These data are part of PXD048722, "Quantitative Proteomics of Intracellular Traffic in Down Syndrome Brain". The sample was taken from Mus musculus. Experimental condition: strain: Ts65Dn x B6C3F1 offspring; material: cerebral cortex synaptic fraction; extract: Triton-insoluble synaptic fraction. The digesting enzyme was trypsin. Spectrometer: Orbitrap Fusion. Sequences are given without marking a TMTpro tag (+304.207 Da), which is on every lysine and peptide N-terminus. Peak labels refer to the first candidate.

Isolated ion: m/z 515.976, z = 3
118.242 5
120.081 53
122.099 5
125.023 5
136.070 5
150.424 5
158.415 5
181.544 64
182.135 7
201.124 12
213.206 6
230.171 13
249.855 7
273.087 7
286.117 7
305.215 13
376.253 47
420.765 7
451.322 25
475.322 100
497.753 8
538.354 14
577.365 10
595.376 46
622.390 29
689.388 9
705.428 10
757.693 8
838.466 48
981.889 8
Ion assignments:
| m/z | ion |
|---|---|
| 451.322 | y1 |
| 538.354 | y2 |
| 595.376 | y3 |
| 376.253 | b1 |
| 475.322 | b2 |
| 622.390 | b3 |
| 838.466 | b5 |
| 577.365 | y3-H2O |
| 705.428 | b4-H2O |
| 120.081 | Imm-F |
| 305.215 | intact tag |
Top hit: AVFTDLGSK
Est. probability: 99%
Modified residues: only the fixed ones
Share of listed intensity explained: 67%
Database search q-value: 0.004
Organism: Mus musculus
Neutral mass: 1544.906 Da